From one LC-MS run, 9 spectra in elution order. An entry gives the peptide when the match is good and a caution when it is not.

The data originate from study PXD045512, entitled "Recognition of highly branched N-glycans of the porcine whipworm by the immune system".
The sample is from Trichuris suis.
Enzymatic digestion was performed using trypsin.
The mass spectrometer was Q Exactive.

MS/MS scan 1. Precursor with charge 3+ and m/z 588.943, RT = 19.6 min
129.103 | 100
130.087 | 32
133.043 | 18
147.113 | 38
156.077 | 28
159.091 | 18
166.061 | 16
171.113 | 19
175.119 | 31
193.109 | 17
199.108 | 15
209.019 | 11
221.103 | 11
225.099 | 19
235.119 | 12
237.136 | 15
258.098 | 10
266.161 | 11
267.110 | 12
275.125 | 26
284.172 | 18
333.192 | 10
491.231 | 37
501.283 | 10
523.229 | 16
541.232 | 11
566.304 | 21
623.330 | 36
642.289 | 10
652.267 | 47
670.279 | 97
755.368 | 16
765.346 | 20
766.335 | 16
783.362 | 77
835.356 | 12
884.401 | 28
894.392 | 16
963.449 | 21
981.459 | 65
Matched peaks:
ion	m/z
y1-H2O	129.103
y1-NH3	130.087
C(cam) immonium	133.043
y1	147.113
internal PT-CO	171.113
internal PT	199.108
b2	225.099
y2-H2O	266.161
y2	284.172
b9^2	491.231
b5-H2O	523.229
b5	541.232
y5	566.304
y6	623.330
b6-H2O	652.267
b6	670.279
a7	755.368
b7-H2O	765.346
b7-NH3	766.335
b7	783.362
y8	884.401
b9-H2O	963.449
b9	981.459
Best match: HSQSTEIPTC(cam)GPGQHK at M+1 [very strong, 99%]

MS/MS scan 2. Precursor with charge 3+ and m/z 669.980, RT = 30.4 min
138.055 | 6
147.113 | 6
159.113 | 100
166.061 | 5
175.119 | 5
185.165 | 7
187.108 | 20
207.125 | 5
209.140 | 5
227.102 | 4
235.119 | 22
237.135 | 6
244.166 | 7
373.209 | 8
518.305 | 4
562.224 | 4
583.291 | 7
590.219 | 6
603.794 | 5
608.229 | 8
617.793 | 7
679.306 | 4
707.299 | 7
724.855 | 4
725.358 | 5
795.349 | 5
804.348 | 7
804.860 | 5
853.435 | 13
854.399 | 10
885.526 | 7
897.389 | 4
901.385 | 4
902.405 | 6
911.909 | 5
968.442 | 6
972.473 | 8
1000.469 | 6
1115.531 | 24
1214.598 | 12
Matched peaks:
ion	m/z
a2	159.113
b2	187.108
internal PH-CO	207.125
internal HV-CO	209.140
internal EP	227.102
internal PH	235.119
internal HV	237.135
y5	583.291
y12^2	724.855
y12^2 iso1	725.358
y7	853.435
y15-H2O^2	902.405
y9	1115.531
y10	1214.598
Best match: SVEDEPHVFDNRPPC(pam)VP [very weak, 35%]

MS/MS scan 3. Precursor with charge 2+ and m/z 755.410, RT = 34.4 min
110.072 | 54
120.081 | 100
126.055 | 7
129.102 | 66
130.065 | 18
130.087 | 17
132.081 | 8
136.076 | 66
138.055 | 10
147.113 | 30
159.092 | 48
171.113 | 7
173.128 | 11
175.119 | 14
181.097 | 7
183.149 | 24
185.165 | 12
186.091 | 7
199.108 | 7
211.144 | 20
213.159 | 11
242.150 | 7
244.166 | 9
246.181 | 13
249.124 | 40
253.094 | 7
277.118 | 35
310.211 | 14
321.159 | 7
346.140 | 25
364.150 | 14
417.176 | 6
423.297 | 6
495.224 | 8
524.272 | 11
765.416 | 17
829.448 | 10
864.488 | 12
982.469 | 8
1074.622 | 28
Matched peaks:
ion	m/z
F immonium	120.081
y1-H2O	129.102
y1-NH3	130.087
Y immonium	136.076
y1	147.113
internal PL-CO	183.149
internal LV-CO	185.165
internal PL	211.144
internal LV	213.159
internal LQ	242.150
y2	246.181
a2	249.124
b2	277.118
internal PLV	310.211
b3-H2O	346.140
b3	364.150
b4-H2O	417.176
internal PLVL	423.297
y4	524.272
y6	765.416
y7	864.488
y9	1074.622
Best match: FESAPLVLQYDVK at M+1 [very strong, 99%]

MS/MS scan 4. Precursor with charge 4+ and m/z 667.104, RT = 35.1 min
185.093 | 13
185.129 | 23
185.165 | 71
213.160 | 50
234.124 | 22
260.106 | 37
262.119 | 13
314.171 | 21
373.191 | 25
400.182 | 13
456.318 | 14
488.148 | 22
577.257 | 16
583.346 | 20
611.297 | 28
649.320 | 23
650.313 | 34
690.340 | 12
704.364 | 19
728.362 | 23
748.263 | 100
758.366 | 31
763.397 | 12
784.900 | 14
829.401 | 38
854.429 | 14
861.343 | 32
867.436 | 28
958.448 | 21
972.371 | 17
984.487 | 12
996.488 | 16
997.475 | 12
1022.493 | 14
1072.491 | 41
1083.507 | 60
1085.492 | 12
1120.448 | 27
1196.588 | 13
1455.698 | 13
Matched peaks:
ion	m/z
b2	185.129
b3	314.171
internal PSSQ	400.182
b6	583.346
y11^2	649.320
y6	704.364
y13^2	728.362
y14^2	784.900
y7	867.436
y18^2	984.487
y8	996.488
y9	1083.507
y10	1196.588
y13	1455.698
Best match: LAEVIGIPSSQLGTTLSEYNEASKR at M+2 [very strong, 99%]

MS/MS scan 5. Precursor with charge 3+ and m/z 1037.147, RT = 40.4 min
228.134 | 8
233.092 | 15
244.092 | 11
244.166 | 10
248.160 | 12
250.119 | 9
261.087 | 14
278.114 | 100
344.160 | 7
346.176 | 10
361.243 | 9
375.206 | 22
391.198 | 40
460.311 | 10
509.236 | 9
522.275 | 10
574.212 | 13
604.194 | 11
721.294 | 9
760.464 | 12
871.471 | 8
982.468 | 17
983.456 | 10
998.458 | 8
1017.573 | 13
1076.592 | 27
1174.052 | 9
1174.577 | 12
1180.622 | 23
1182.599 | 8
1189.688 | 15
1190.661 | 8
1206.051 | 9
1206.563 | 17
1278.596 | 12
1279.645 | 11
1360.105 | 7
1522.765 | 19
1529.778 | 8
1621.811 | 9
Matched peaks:
ion	m/z
internal NL	228.134
internal DQ	244.092
y2	248.160
a2	250.119
b2-NH3	261.087
b2	278.114
y3	361.243
b3	391.198
y4	460.311
internal PDEM(ox)D	604.194
y7	760.464
y8-NH3	871.471
y9	1017.573
y20-CH4SO^2	1174.052
y10	1180.622
y20^2	1206.051
y13	1522.765
Best match: YNLYGSPDEM(ox)DWVDQVYEQGKDVLTK at M+1 [strong, 85%]

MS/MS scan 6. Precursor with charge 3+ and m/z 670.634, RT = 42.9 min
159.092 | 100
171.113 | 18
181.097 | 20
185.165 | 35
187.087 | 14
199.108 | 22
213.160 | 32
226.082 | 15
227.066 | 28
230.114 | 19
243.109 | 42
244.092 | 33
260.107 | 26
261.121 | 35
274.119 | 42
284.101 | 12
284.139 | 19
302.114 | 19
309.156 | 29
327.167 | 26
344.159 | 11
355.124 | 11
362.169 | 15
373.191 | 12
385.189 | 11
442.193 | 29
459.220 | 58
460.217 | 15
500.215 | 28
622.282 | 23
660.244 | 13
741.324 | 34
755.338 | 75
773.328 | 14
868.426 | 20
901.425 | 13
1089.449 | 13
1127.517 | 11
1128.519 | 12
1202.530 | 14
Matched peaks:
ion	m/z
W immonium	159.092
y2-H2O	243.109
y2-NH3	244.092
y2	261.121
a2	274.119
b2-H2O	284.101
b2	302.114
internal PTQ-H2O	309.156
internal PTQ	327.167
y3-H2O	344.159
y3	362.169
internal PWT	385.189
y4-NH3	442.193
y4	459.220
internal PWTD	500.215
y5	622.282
internal PWTDC(cam)	660.244
internal PWTDC(cam)L	773.328
b8	1089.449
b9	1202.530
Best match: DWKPWTDC(cam)LWYPTQN [very strong, 99%]

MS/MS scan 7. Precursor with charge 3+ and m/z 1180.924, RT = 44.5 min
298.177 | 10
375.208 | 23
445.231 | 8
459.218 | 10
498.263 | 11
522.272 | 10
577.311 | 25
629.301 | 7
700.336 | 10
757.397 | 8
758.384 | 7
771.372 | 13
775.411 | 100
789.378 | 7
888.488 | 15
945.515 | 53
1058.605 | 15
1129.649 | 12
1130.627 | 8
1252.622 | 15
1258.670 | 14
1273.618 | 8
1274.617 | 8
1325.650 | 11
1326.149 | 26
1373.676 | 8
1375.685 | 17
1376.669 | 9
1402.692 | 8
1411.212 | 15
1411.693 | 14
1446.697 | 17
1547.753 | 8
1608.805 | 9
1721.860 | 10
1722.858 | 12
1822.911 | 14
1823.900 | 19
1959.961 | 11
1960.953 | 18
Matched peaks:
ion	m/z
b3-H2O	298.177
b4	445.231
b5-H2O	498.263
y5	577.311
b6-H2O	629.301
b7-H2O	700.336
y7-H2O	757.397
y7-NH3	758.384
b8-H2O	771.372
y7	775.411
b8	789.378
y8	888.488
y9	945.515
y10	1058.605
y11	1129.649
y24^2	1252.622
y12	1258.670
y25^2	1326.149
b27-H2O^2	1373.676
y26^2	1375.685
y27-NH3^2	1402.692
y27^2	1411.212
y28^2	1446.697
y30^2	1547.753
y16	1721.860
y16 iso1	1722.858
y17	1822.911
y17 iso1	1823.900
y18	1959.961
y18 iso1	1960.953
Best match: TTIEAMAAVFGGTQ(deam)SLHTNSFDEALGLPTPFSAR at M+2 [weak, 45%]; TTIEAMAAVFGGTQSLHTN(deam)SFDEALGLPTPFSAR at M+2 [weak, 45%]

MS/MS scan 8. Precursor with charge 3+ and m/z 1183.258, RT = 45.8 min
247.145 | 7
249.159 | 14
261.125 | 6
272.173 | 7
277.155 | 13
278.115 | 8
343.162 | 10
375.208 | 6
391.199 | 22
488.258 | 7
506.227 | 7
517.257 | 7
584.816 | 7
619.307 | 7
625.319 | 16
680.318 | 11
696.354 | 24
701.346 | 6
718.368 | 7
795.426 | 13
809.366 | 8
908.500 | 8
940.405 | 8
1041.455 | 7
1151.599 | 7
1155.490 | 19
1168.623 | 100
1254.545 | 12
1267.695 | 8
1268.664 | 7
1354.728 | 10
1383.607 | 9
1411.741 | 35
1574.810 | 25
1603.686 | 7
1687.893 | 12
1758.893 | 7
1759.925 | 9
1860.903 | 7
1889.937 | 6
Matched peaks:
ion	m/z
internal VF	247.145
a2	249.159
internal PY	261.125
b2	277.155
internal YN	278.115
internal NLD	343.162
b3	391.199
y4	488.258
internal YNLD	506.227
y10^2	584.816
b5	619.307
y5	625.319
y6	696.354
b6-NH3	701.346
b6	718.368
y7	795.426
y8	908.500
y10-NH3	1151.599
y10	1168.623
y11	1267.695
y12	1354.728
y13	1411.741
y14	1574.810
y15	1687.893
Best match: LYNLDVFEYEVGNTMALYGSVPYIVAHNAQR at M+1 [strong, 95%]; LYNLDVFEYEVGN(deam)TMALYGSVPYIVAHNAQR [very weak, 5%]

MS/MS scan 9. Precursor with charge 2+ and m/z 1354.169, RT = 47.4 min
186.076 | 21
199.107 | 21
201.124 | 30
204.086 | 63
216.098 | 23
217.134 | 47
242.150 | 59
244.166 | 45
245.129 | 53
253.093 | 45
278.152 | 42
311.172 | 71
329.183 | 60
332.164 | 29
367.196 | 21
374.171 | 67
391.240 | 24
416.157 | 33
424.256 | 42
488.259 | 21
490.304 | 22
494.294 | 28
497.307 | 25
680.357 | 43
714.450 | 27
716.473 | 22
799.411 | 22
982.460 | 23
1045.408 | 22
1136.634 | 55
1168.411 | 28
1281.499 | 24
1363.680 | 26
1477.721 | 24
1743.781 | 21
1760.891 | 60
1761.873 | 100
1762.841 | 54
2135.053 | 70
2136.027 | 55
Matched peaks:
ion	m/z
b2	242.150
y2	278.152
b3-H2O	311.172
b3	329.183
internal SLM	332.164
internal PFE	374.171
y3	391.240
b4-H2O	424.256
y4	490.304
y6	716.473
b7-H2O	799.411
y12	1363.680
y13	1477.721
y15	1760.891
Best match: LQSLMPFEPWNGQDMTDLLVLMK at M+1 [moderate, 80%]; LQSLMPFEPWN(deam)GQDMTDLLVLMK [very weak, 10%]